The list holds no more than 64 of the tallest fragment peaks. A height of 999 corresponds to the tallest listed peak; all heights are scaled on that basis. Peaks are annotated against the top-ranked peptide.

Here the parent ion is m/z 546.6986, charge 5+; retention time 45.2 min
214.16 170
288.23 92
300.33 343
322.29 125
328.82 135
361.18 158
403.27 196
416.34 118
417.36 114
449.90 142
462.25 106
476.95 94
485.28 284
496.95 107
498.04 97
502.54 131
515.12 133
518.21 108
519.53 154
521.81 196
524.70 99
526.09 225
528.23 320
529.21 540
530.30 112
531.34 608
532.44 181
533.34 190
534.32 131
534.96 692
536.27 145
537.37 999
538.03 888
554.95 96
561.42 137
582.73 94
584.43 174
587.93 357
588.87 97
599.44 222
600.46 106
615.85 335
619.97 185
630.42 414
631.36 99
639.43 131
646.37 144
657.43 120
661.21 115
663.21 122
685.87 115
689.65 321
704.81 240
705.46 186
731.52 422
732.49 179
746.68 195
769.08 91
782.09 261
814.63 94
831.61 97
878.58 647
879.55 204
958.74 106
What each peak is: {"403.27": "y4", "599.44": "y6", "300.33": "y6^2", "328.82": "y7^2", "814.63": "y9", "689.65": "y14^2", "746.68": "y15^2", "782.09": "y16^2", "831.61": "y17^2", "587.93": "y18^3", "449.90": "b8^2", "534.96": "b10^2", "584.43": "b11^2", "619.97": "b12^2", "769.08": "b15^2", "958.74": "b18^2", "485.28": "b9^2 or y5-17", "600.46": "y6 M+1"}
Proposed sequence: VTNKEINVAVVANPSHLEASGPVAQGK
ID confidence: near certain
Precursor mass error: +2.1 ppm
Share of listed intensity explained: 28%

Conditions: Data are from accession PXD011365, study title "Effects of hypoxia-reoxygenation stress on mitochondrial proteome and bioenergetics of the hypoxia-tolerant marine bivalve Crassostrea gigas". Species of origin: Magallana gigas. Conditions of this sample: material: gill mitochondria. Digest: trypsin. Which fragmentation method? CID. Fragment masses are of low resolution, good to about 0.5 m/z.